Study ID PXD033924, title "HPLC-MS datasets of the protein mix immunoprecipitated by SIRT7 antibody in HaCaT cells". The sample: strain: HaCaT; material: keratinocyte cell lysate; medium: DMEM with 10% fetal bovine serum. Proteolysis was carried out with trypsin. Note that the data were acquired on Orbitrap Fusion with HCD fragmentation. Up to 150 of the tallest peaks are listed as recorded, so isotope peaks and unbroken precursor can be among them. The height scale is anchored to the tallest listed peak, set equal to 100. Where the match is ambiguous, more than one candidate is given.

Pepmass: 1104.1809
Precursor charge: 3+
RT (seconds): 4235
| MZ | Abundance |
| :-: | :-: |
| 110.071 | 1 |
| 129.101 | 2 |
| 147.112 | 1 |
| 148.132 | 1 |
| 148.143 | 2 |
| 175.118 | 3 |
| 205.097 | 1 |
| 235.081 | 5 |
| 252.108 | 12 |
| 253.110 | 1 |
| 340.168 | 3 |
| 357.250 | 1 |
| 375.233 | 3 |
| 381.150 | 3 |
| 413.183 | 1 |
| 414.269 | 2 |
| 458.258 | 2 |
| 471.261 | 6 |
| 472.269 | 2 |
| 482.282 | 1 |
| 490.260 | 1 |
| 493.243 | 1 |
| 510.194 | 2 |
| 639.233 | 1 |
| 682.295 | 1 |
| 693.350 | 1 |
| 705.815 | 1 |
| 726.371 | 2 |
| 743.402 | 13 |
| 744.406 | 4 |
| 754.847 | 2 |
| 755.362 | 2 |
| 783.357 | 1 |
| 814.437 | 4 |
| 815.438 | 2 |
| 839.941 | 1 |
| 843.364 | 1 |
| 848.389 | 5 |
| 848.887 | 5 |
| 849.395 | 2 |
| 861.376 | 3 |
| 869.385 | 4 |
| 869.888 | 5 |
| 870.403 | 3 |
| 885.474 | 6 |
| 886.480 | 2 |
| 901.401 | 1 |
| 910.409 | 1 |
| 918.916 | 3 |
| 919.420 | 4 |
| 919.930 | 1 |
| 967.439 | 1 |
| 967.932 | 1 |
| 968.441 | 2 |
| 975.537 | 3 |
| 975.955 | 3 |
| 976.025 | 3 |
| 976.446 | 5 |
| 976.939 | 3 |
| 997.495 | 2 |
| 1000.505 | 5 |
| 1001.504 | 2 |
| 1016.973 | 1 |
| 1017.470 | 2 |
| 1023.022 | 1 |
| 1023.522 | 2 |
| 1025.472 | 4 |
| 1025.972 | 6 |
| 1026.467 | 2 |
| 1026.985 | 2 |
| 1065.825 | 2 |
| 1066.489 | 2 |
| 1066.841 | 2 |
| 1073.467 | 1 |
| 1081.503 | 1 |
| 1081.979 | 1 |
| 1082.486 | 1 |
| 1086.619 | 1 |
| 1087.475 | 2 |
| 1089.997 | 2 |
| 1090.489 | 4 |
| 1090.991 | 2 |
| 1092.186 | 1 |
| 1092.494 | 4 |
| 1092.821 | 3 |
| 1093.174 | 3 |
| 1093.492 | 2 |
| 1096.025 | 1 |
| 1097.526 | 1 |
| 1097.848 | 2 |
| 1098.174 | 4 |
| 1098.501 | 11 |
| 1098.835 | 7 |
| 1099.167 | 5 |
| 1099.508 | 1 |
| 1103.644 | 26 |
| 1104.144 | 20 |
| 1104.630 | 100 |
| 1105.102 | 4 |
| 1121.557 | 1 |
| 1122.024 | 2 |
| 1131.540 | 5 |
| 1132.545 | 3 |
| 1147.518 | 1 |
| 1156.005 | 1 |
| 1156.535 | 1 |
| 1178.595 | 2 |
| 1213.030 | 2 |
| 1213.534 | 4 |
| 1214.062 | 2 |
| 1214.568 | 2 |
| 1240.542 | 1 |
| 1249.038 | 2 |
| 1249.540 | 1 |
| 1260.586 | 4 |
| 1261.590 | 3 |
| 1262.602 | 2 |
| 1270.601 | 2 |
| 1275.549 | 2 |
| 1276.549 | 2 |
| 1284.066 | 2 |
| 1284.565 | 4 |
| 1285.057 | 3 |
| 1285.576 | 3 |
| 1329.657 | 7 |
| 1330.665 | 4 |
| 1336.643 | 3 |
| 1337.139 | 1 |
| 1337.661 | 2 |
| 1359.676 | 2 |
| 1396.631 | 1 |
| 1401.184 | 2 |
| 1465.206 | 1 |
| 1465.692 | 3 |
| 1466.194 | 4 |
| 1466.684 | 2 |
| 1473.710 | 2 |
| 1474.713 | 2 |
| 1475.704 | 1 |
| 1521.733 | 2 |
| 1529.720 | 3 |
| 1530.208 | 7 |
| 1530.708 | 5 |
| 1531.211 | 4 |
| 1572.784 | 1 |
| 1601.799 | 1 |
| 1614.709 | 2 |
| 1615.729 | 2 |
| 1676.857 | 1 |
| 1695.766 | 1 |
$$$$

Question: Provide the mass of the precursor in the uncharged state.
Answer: The expression (m/z − 1.00728) × 3 evaluates to 3309.521 Da.

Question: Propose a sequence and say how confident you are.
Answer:
1. NHEEEMLALRGQTGGDVNVEMDAAPGVDLSR	99%

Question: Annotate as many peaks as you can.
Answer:
175.118  y1
375.233  y3
490.260  y4
743.402  y7
814.437  y8
885.474  y9
1000.505  y10
1131.540  y11
1260.586  y12
1359.676  y13
1473.710  y14
1572.784  y15
901.401  y18^2
1336.643  y26^2
1401.184  y27^2
1465.692  y28^2
1530.208  y29^2
252.108  b2
381.150  b3
510.194  b4
639.233  b5
755.362  b13^2
869.888  b16^2
919.420  b17^2
976.446  b18^2
1025.972  b19^2
1090.489  b20^2
1156.005  b21^2
1213.534  b22^2
1249.038  b23^2
1284.565  b24^2
726.371  y7-NH3
1521.733  y29-NH3^2
235.081  b2-NH3
861.376  b16-NH3^2
910.409  b17-H2O^2
967.439  b18-H2O^2
1016.973  b19-H2O^2
1017.470  b19-NH3^2
1081.503  b20-H2O^2
1081.979  b20-NH3^2
1147.518  b21-NH3^2
1240.542  b23-NH3^2
1275.549  b24-H2O^2
1098.501  precursor-NH3^3
110.071  imm. H
253.110  b2 isotope
744.406  y7 isotope
815.438  y8 isotope
886.480  y9 isotope
919.930  b17^2 isotope
967.932  b18-H2O^2 isotope
968.441  b18-H2O^2 2nd isotope
1001.504  y10 isotope
1026.467  b19^2 isotope
1082.486  b20-NH3^2 isotope
1090.991  b20^2 isotope
1098.835  precursor-NH3^3 isotope
1099.167  precursor-NH3^3 2nd isotope
1099.508  precursor-NH3^3 3rd isotope
1132.545  y11 isotope
1249.540  b23^2 isotope
1261.590  y12 isotope
1262.602  y12 2nd isotope
1285.057  b24^2 isotope
1337.139  y26^2 isotope
1466.194  y28^2 isotope
1466.684  y28^2 2nd isotope
1474.713  y14 isotope
1475.704  y14 2nd isotope
1530.708  y29^2 isotope
1531.211  y29^2 2nd isotope

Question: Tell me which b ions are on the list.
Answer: b2, b3, b4, b5, b13, b16, b17, b18, b19, b20, b21, b22, b23 and b24.

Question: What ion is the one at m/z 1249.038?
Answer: mz=1249.038; ion=b23^2; description=the first 23 residues (NHEEEMLALRGQTGGDVNVEMDA), charge 2+

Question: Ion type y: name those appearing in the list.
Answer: y1, y3, y4, y7, y8, y9, y10, y11, y12, y13, y14, y15, y18, y26, y27, y28 and y29.